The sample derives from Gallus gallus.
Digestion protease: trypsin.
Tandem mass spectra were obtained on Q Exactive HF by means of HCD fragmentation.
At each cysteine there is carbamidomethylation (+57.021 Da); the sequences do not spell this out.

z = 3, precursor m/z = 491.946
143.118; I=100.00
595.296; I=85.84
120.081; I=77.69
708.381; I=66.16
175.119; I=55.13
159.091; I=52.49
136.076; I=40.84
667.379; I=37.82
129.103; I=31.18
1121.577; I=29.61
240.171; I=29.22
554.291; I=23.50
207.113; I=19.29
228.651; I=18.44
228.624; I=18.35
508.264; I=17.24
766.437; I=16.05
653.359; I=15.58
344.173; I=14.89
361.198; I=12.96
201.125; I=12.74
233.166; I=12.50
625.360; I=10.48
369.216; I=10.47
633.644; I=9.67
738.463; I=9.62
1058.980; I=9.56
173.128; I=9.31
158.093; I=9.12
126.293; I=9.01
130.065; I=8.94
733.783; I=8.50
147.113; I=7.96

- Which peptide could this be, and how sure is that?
  IPKEQGIISFWR
Assignment confidence: very strong, 99%

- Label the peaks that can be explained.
  120.081 is imm(F); 158.093 is y1-NH3; 159.091 is imm(W); 173.128 is internal IS-CO; 175.119 is y1; 201.125 is internal IS; 344.173 is y2-NH3; 361.198 is y2; 508.264 is y3; 595.296 is y4; 625.360 is a6; 653.359 is b6; 708.381 is y5; 766.437 is b7